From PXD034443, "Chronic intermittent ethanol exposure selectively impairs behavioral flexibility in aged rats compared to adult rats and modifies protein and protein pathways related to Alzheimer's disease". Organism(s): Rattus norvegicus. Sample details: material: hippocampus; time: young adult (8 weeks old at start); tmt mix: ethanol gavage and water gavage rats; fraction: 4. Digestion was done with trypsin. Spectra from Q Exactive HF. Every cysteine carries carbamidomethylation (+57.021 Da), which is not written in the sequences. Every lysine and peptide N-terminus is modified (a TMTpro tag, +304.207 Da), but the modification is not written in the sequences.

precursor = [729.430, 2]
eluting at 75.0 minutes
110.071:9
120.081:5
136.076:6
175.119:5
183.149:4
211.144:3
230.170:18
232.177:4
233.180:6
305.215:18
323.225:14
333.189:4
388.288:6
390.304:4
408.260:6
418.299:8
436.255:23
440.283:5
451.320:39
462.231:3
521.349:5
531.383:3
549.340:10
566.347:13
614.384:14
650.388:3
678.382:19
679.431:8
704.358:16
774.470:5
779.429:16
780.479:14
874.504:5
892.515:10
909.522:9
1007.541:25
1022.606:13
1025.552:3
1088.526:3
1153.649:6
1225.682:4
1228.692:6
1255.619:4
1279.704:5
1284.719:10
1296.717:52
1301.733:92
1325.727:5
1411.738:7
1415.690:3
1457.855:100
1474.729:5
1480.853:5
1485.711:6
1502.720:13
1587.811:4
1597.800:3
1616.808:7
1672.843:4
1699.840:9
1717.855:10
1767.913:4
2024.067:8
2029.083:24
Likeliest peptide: MLETIDK
Probability: 99%
Runners-up: none in contention
Elemental formula: C52[13C]14H114N10[15N]4O19S
Calculated mass: 1456.8456 Da
Explained intensity: 43%
Bond coverage: 6 of 6
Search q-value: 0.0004
From protein: Multiple PDZ domain protein (Mpdz, O55164)
Location: 1-7
Protein's organism: Rattus norvegicus
Measured neutral mass: 1456.845 Da
Matched peaks:
110.071:9 [unassigned]
120.081:5 [unassigned]
136.076:6 [unassigned]
175.119:5 [unassigned]
183.149:4 [unassigned]
211.144:3 [unassigned]
230.170:18 [unassigned]
232.177:4 [unassigned]
233.180:6 [unassigned]
305.215:18 [whole tag]
323.225:14 [unassigned]
333.189:4 [unassigned]
388.288:6 [unassigned]
390.304:4 [unassigned]
408.260:6 [a1]
418.299:8 [unassigned]
436.255:23 [b1]
440.283:5 [unassigned]
451.320:39 [y1]
462.231:3 [unassigned]
521.349:5 [a2]
531.383:3 [unassigned]
549.340:10 [b2]
566.347:13 [y2]
614.384:14 [unassigned]
650.388:3 [a3]
678.382:19 [b3]
679.431:8 [y3]
704.358:16 [unassigned]
774.470:5 [unassigned]
779.429:16 [b4]
780.479:14 [y4]
874.504:5 [b5-H2O]
892.515:10 [b5]
909.522:9 [y5]
1007.541:25 [b6]
1022.606:13 [y6]
1025.552:3 [unassigned]
1088.526:3 [unassigned]
1153.649:6 [unassigned]
1225.682:4 [unassigned]
1228.692:6 [unassigned]
1255.619:4 [unassigned]
1279.704:5 [unassigned]
1284.719:10 [unassigned]
1296.717:52 [unassigned]
1301.733:92 [unassigned]
1325.727:5 [unassigned]
1411.738:7 [unassigned]
1415.690:3 [unassigned]
1457.855:100 [precursor]
1474.729:5 [unassigned]
1480.853:5 [unassigned]
1485.711:6 [unassigned]
1502.720:13 [unassigned]
1587.811:4 [unassigned]
1597.800:3 [unassigned]
1616.808:7 [unassigned]
1672.843:4 [unassigned]
1699.840:9 [unassigned]
1717.855:10 [unassigned]
1767.913:4 [unassigned]
2024.067:8 [unassigned]
2029.083:24 [unassigned]